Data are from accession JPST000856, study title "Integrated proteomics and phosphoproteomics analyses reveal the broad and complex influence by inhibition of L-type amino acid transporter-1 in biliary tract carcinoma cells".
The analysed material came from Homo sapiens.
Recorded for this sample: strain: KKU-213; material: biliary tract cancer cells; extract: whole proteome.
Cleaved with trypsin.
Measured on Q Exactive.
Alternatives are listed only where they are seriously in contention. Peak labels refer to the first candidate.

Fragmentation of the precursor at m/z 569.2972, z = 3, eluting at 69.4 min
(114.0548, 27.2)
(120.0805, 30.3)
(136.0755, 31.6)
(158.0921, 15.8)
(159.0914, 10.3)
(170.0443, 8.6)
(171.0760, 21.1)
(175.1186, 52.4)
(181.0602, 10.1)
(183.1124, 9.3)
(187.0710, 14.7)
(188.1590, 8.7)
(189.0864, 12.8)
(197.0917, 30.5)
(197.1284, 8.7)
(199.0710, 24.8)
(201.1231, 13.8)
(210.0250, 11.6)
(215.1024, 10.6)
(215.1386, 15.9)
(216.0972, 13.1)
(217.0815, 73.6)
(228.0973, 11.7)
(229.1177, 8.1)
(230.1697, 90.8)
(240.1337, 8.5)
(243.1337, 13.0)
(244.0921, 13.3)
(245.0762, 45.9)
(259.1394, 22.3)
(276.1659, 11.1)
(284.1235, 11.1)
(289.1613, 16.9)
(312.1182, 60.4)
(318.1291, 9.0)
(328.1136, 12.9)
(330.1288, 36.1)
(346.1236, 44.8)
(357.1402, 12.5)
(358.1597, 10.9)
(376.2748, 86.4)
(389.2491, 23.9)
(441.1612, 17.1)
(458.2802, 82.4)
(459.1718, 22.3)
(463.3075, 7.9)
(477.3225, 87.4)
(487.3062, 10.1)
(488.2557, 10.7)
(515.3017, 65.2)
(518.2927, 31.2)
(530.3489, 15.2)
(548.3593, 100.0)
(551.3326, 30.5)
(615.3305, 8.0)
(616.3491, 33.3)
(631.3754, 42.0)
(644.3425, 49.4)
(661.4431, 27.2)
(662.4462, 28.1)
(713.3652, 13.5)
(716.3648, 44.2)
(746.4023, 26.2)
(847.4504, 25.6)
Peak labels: y1 +R at 175.12, y2 +T at 276.17, y3 +I at 389.25, y4 +E at 518.29, y5 +I at 631.38, y6 +D at 746.40, y7 +T at 847.45, y8(2+) +Q at 488.26, b1 +[TMT6plex]-K[Succinyl] at 458.28, b2 +G at 515.30, b3 +E at 644.34, y1-NH3 at 158.09, y2-NH3 at 259.14, b4-H2O at 713.37, a2 at 487.31, a3 at 616.35, int. DIE at 358.16, intact tag at 230.17
Top candidate: [TMT6plex]-K[Succinyl]GESQTDIEITR - fairly high
Backbone bonds with an ion: 11 of 11
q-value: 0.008
Protein match: T-complex protein 1 subunit gamma (CCT3, P49368)
Protein's organism: Homo sapiens
Measured neutral mass: 1704.870 Da
Residues whose order the peaks leave open: none